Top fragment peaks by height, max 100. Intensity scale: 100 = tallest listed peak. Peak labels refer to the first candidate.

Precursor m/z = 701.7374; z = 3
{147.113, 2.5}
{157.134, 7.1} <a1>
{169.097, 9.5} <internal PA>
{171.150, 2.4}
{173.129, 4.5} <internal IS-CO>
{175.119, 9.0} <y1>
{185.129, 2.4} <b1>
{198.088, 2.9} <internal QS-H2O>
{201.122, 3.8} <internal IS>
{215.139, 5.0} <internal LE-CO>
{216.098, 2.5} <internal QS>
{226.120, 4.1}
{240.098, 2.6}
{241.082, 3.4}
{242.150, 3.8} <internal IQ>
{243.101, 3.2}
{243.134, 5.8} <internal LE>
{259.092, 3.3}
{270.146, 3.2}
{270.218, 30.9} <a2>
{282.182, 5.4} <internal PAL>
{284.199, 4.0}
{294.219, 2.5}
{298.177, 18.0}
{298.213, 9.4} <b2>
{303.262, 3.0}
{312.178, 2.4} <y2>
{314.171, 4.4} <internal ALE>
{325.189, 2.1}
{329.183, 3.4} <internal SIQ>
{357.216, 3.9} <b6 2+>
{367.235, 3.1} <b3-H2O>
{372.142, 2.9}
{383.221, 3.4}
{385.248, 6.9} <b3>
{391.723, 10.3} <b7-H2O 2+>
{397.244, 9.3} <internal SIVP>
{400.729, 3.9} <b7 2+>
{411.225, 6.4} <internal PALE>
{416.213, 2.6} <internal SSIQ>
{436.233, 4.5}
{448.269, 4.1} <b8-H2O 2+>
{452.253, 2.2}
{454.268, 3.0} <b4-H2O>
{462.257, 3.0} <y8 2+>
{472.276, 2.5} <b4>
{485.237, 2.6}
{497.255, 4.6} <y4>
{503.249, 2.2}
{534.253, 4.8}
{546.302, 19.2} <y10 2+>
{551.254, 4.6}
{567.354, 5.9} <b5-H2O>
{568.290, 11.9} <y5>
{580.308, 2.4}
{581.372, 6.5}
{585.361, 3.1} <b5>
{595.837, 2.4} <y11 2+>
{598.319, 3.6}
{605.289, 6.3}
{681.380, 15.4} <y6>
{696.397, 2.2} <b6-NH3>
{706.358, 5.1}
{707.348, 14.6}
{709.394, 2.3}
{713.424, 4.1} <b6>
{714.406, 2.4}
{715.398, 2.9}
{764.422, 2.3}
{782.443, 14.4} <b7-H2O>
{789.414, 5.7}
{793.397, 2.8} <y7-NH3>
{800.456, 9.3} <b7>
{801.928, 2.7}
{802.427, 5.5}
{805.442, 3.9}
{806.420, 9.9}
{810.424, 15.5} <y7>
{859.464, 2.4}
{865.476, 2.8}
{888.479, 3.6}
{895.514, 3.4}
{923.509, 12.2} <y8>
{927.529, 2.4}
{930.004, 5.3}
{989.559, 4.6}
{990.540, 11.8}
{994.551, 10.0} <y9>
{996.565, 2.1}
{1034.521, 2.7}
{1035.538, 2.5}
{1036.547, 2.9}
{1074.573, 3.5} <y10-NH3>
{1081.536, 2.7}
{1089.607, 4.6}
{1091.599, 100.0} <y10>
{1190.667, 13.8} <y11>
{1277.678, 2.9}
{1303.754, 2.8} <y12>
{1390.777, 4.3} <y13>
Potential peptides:
1. [Propionyl]-KISSIQSIVPALEIANAHR (possible)
2. K[Propionyl]ISSIQSIVPALEIANAHR (unlikely)
Source protein: 60 kDa heat shock protein, mitochondrial (HSPD1, P10809) | Species: Homo sapiens

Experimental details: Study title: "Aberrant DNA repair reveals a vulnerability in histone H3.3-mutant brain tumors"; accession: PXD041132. Sample source (organism): Homo sapiens. Recorded for this sample: strain: U2OS; material: cells (histone gel bands from total extract). Cleavage enzyme: trypsin. Peptides were fragmented with HCD and the spectra were recorded on Q Exactive HF.